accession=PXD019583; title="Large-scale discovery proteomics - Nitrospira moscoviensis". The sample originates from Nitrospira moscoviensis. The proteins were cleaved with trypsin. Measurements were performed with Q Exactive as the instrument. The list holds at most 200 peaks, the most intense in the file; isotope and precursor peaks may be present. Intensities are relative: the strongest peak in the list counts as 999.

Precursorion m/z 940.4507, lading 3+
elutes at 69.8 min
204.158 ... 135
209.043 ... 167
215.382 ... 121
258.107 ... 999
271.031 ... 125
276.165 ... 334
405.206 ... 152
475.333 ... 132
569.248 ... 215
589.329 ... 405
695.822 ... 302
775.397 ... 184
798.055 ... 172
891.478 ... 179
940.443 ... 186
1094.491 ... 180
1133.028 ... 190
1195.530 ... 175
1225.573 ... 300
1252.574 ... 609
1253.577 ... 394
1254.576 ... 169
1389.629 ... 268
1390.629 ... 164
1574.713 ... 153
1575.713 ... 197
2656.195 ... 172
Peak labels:
- 258.107: b3
- 276.165: y2
- 405.206: y3
- 589.329: y5
- 775.397: y7
- 1252.574: y12
- 1253.577: y12 isotope
- 1254.576: y12 2nd isotope
- 1389.629: y13
- 1390.629: y13 isotope
- 1574.713: y15
- 1575.713: y15 isotope
Peptide call: DAAIGKDQIGYINAHGTSTMADAIETR
Posterior probability: 90%
Error: -9.0 ppm | Cleavages seen: 8 of 26 | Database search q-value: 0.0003 | Precursor neutral mass: 2818.330 Da